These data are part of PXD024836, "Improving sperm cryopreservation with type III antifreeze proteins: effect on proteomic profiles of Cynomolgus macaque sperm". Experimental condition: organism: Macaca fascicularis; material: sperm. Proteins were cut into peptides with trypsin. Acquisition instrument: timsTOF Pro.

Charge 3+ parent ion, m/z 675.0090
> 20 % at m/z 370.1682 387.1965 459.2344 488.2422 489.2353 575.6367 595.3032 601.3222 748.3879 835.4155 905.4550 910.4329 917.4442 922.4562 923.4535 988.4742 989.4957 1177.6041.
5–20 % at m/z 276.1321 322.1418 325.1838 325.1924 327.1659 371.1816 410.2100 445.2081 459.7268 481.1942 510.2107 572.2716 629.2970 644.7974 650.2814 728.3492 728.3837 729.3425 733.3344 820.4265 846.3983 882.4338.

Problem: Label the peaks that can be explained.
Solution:
488.2422	y4
387.1965	y3
601.3222	y5
922.4562	y8
748.3879	y6
835.4155	y7
917.4442	b9
1177.6041	y11
370.1682	y3-NH3
988.4742	b10
650.2814	b6
729.3425	b7-H2O
276.1321	internal FGA
846.3983	b8

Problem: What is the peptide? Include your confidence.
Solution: LFGATC[Carbamidomethyl]PVAALSSFLTPDR, probability 99%

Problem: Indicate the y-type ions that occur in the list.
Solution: y3, y4, y5, y6, y7, y8 and y11.

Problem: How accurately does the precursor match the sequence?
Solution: The theoretical m/z is 675.0154, which gives an error of -9.5 ppm.

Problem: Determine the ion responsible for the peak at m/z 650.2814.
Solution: m/z 650.2814 is assigned as b6, that is, the first 6 residues (LFGATC), charge 1+.

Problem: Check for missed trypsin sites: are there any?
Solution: It has none.